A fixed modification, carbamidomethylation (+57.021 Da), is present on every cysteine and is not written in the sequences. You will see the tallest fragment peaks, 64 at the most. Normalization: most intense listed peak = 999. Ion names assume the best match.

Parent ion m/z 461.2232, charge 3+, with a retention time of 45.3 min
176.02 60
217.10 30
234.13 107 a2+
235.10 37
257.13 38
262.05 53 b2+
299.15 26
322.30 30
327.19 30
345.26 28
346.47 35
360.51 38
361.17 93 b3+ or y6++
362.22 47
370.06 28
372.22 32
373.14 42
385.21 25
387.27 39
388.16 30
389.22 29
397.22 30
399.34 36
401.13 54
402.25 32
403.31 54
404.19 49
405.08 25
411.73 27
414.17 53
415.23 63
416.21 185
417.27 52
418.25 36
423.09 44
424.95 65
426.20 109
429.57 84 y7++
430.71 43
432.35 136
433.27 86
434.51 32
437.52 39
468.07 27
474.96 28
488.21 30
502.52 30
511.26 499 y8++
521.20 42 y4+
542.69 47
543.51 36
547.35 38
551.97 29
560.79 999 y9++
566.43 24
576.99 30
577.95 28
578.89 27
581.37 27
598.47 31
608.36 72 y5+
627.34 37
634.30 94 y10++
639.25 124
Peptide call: NFVYHLSDVCK - likely

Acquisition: The study's record names Mus musculus and Rattus norvegicus. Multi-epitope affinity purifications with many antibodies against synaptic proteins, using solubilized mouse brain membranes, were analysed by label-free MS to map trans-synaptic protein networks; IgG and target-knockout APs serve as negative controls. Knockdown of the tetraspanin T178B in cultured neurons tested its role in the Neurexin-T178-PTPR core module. Sample details: material: brain membrane fraction; treatment: control IgG affinity purification; method: Orbitrap Elite, CID top10. The protein sample was treated with trypsin for digestion. Fragmentation mode: CID. Expect fragment mass errors of up to 0.5 m/z.